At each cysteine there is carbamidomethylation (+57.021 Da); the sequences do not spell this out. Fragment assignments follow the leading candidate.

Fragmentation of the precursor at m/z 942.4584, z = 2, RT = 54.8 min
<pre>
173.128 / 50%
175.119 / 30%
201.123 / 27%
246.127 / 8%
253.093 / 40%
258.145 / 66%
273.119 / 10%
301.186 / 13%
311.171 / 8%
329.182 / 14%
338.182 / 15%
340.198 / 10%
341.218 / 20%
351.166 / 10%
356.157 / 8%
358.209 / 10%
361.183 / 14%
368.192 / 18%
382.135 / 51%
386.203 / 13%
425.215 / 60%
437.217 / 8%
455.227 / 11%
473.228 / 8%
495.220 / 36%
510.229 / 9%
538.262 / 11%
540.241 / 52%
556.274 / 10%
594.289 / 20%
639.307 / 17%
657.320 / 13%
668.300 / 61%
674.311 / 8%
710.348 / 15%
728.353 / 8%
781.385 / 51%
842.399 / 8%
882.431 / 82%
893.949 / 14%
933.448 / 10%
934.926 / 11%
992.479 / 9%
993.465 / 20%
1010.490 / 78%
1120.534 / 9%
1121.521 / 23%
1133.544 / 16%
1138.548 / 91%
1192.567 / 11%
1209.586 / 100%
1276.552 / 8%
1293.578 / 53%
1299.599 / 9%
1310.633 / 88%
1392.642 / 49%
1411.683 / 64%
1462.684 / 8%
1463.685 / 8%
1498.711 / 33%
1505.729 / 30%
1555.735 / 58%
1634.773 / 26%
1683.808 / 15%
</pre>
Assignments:
ion	m/z
a2	173.128
y1	175.119
b2	201.123
b3	258.145
internal GAGS	273.119
a4	301.186
b4-H2O	311.171
b4	329.182
y2	338.182
a5	358.209
b5-H2O	368.192
b5	386.203
y3	425.215
b6-H2O	455.227
y4	540.241
b7-H2O	556.274
b8-H2O	657.320
y5	668.300
b9-H2O	728.353
y6	781.385
y16^2	842.399
y7	882.431
precursor-H2O^2	933.448
y8-H2O	992.479
y8-NH3	993.465
y8	1010.490
y9-H2O	1120.534
y9-NH3	1121.521
y9	1138.548
y10-NH3	1192.567
y10	1209.586
y11	1310.633
y12	1411.683
y13	1498.711
y14	1555.735
y16	1683.808
Best match: SLGAGSTTAQQTLQDSYR
Match confidence: 99%
Mods: none
Theoretical neutral mass: 1882.9021 Da
Mass error: +0.1 ppm
Intensity explained: 70%
Bonds covered: 16 of 17
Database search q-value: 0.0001
Protein match: 20S proteasome alpha subunit 5 (GL50803_002980, A8BM37)
Observed mass: 1882.902 Da
Order not shown by the fragments: S1-L2

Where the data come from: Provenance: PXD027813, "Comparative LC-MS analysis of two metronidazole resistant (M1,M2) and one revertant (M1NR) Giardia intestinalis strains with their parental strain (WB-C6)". Taxon: Giardia lamblia ATCC 50803. The sample: material: trophozoite cells; medium: TYI-S-33; strain: WB-C6; genotype: parental, metronidazole sensitive. Peptides were produced with trypsin as the protease. Fragment spectra were generated by HCD and measured on Q Exactive Plus.